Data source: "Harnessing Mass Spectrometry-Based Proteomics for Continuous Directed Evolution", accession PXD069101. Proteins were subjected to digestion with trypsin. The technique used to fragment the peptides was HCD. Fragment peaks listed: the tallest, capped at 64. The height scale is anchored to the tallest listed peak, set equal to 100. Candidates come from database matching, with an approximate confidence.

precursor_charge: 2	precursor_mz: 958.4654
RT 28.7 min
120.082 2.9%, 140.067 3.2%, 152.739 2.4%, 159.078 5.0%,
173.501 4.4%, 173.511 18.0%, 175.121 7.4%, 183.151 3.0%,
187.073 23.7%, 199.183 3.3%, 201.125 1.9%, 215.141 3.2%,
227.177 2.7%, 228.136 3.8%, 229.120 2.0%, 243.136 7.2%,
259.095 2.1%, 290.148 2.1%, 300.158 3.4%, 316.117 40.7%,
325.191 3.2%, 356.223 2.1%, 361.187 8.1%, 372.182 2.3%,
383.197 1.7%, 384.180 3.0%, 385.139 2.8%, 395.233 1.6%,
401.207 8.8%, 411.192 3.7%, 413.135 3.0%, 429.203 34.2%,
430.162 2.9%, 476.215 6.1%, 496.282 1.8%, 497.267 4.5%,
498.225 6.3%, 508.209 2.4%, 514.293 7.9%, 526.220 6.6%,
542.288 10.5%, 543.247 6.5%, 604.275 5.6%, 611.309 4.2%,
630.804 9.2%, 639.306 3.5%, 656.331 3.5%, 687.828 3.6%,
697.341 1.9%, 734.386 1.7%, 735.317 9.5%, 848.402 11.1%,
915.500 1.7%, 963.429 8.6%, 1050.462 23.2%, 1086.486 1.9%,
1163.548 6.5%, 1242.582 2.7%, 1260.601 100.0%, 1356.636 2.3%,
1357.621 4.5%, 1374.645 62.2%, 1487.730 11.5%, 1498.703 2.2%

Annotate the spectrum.
1260.601 y11+ | 1374.645 y12+ | 316.117 b3+ | 429.203 b4+ | 187.073 b2+ | 1050.462 y9+ | 1487.730 y13+ | 848.402 y7+ | 542.288 b5+ | 735.317 y6+ | 630.804 y11++ | 401.207 a4+ | 963.429 y8+ | 361.187 y3+ | 514.293 a5+ | 175.121 y1+ | 243.136 int EL | 1163.548 y10+ | 476.215 y4+ | 604.275 y5+ | 159.078 a2+ | 1357.621 y12-NH3+ | 228.136 int IN | 411.192 b4-H2O+ | 687.828 y12++ | 656.331 b6+ | 639.306 b6-NH3+ | 199.183 int LI-CO | 325.191 int INP | 215.141 int EL-CO | 430.162 int QDAD | 227.177 int LI | 1242.582 y11-H2O+ | 1356.636 y12-H2O+ | 372.182 int EEL | 356.223 int ELI | 259.095 int EE | 290.148 y2+ | 229.120 int DL | 201.125 int IS

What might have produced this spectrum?
1. GEELINPISDLMQDADR, very strong

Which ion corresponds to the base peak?
m/z 1260.601 corresponds to y11+, i.e. the last 11 residues (PISDLMQDADR), charge 1+.